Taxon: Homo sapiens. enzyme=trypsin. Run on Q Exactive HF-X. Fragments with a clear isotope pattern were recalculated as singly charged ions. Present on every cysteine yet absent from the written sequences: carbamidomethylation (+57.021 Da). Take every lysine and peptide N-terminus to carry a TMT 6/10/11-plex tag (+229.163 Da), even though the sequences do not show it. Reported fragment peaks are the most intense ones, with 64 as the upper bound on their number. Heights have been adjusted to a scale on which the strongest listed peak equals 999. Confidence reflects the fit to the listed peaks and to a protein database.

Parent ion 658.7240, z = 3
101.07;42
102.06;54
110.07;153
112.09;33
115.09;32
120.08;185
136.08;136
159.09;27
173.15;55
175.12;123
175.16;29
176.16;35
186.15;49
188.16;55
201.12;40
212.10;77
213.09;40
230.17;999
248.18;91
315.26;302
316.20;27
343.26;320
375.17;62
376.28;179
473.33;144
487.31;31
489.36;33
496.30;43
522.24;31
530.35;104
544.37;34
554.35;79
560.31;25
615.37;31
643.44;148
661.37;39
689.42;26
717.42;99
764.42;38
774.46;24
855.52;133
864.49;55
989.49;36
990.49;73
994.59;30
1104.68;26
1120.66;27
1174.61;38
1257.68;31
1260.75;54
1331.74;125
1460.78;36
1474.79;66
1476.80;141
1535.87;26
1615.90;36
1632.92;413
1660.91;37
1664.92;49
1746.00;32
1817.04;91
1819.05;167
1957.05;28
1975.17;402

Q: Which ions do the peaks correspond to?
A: 112.09 [R-NH3 immonium], 120.08 [F immonium], 136.08 [Y immonium], 230.17 [whole tag], 315.26 [a1], 343.26 [b1], 375.17 [internal-PNY], 376.28 [y1], 473.33 [y2], 522.24 [internal-PNYF], 530.35 [y3], 554.35 [b3], 643.44 [y4], 689.42 [a4], 717.42 [b4], 855.52 [y6], 864.49 [b5], 994.59 [y7-NH3], 1331.74 [b9]

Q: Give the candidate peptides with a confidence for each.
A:
#1 LPNYFVRPDLGPK [99%]